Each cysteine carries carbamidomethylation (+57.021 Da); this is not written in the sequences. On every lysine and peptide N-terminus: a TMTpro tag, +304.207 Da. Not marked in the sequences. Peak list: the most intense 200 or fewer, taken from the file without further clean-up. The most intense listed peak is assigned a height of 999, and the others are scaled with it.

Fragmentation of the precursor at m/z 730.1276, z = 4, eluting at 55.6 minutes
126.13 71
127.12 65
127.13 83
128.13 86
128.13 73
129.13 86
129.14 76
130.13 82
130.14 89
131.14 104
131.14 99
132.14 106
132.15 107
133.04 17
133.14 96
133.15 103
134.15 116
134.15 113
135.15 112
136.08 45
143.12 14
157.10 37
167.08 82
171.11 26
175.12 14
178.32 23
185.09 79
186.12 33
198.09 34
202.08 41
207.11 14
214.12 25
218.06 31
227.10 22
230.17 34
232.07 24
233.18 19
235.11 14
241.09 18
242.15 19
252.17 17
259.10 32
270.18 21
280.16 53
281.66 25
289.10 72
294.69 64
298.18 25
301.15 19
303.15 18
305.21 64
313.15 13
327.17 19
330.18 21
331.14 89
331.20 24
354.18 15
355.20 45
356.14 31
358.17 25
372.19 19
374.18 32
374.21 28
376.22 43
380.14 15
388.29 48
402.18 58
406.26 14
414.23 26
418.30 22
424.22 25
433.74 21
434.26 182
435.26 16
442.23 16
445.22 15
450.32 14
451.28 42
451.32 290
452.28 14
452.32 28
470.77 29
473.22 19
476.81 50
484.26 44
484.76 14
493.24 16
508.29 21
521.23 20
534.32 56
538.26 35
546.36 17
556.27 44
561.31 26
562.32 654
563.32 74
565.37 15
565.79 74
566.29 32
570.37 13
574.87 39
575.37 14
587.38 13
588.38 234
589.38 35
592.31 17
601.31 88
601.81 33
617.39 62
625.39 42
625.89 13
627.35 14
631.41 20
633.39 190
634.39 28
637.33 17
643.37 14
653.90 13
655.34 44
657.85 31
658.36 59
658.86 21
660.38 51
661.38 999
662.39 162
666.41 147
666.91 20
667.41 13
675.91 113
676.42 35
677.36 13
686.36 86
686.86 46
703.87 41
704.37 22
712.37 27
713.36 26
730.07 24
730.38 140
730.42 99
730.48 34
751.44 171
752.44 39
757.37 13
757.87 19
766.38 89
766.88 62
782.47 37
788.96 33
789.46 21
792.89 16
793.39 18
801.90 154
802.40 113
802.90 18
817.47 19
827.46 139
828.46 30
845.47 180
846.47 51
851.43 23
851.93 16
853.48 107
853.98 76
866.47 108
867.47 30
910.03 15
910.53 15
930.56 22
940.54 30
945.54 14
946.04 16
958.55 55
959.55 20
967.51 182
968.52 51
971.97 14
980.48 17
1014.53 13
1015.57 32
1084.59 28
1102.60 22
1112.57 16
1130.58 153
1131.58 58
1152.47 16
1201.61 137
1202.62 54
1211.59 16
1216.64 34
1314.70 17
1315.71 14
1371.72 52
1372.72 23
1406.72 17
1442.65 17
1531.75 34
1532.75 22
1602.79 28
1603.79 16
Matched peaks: y1 at 451.32, y2 at 588.38, y2++ at 294.69, y3 at 751.44, y3++ at 376.22, y4 at 866.47, y4++ at 433.74, y5 at 967.51, y5++ at 484.26, y6 at 1130.58, y6++ at 565.79, y7 at 1201.61, y7++ at 601.31, y8 at 1314.70, y8++ at 657.85, y9 at 1371.72, y9++ at 686.36, y10 at 1531.75, y10++ at 766.38, y11 at 1602.79, y11++ at 801.90, y12++ at 851.43, y15++ at 980.48, b1 at 434.26, b2 at 562.32, b3 at 661.38, b5 at 845.47, b6 at 958.55, b7 at 1015.57, b8 at 1102.60, b9 at 1216.64, y2-H2O at 570.37, y6-H2O at 1112.57, y7-H2O++ at 592.31, y9-H2O++ at 677.36, y10-H2O++ at 757.37, y10-NH3++ at 757.87, y11-H2O++ at 792.89, y15-NH3++ at 971.97, b3-H2O at 643.37, b5-H2O at 827.46, b6-H2O at 940.54, b8-H2O at 1084.59, a1 at 406.26, a2 at 534.32, a3 at 633.39, a5 at 817.47, a6 at 930.56, internal LG-CO at 143.12, internal PS-CO at 157.10, internal PS-H2O at 167.08, internal LG at 171.11, internal PS at 185.09, internal NV-CO at 186.12, internal SN at 202.08, internal AY-CO at 207.11, internal NV at 214.12, internal CG at 218.06, internal AC at 232.07, internal AY at 235.11, internal GSN-H2O at 241.09, internal GLA at 242.15, internal GSN at 259.10, internal PSL-H2O at 280.16, internal ACG at 289.10, internal PSL at 298.18, internal SNV at 301.15, internal VAC at 331.14, internal PSLG at 355.20, internal GSNV at 358.17, internal LGSN at 372.19, internal YTD at 380.14, internal ACGL at 402.18, internal PSLGS at 442.23, internal PSLGSN at 556.27, imm(C(cam)) at 133.04, imm(Y) at 136.08, tag ion at 305.21, reporter ion at 126.13, reporter ion at 127.12, reporter ion at 127.13, reporter ion at 128.13, reporter ion at 128.13, reporter ion at 129.13, reporter ion at 129.14, reporter ion at 130.13, reporter ion at 130.14, reporter ion at 131.14, reporter ion at 131.14, reporter ion at 132.14, reporter ion at 132.15, reporter ion at 133.14, reporter ion at 133.15, reporter ion at 134.15, reporter ion at 134.15, reporter ion at 135.15, b1 isotope at 435.26, y1 isotope at 452.32, y5++ isotope at 484.76, b2 isotope at 563.32, y6++ isotope at 566.29, y2 isotope at 589.38, y7++ isotope at 601.81, a3 isotope at 634.39, b3 isotope at 662.39, y9++ isotope at 686.86, y3 isotope at 752.44, y10++ isotope at 766.88, y11-H2O++ isotope at 793.39, y11++ isotope at 802.40, y11++ 2nd isotope at 802.90, b5-H2O isotope at 828.46, b5 isotope at 846.47, y12++ isotope at 851.93, y4 isotope at 867.47, b6 isotope at 959.55, y5 isotope at 968.52, y6 isotope at 1131.58, y7 isotope at 1202.62, y8 isotope at 1315.71, y9 isotope at 1372.72, y10 isotope at 1532.75, y11 isotope at 1603.79
Peptide: EQVPSLGSNVACGLAYTDYHK
Confidence: 99%
Other possibilities: none
Modifications: only the fixed ones
Mass error: -4.2 ppm
From protein: 2-hydroxyacyl-CoA lyase 2 (ILVBL, A1L0T0)
Location: 557-577
Residues whose order the peaks leave open: P4-S5

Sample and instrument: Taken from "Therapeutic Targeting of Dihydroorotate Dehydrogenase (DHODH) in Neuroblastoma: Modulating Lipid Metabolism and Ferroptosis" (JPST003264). Taxon: Homo sapiens. The study tests whether the multi-kinase inhibitor Regorafenib acts through DHODH inhibition in neuroblastoma. Proteomes of SK-N-BE(2)C cells treated with Regorafenib or DMSO were compared with DHODH shRNA knockdown and LacZ control cells, three biological replicates each. All samples were multiplexed in one TMTpro 18-plex set and fractionated. Proteolysis: trypsin. Acquisition: HCD on Orbitrap Fusion Lumos.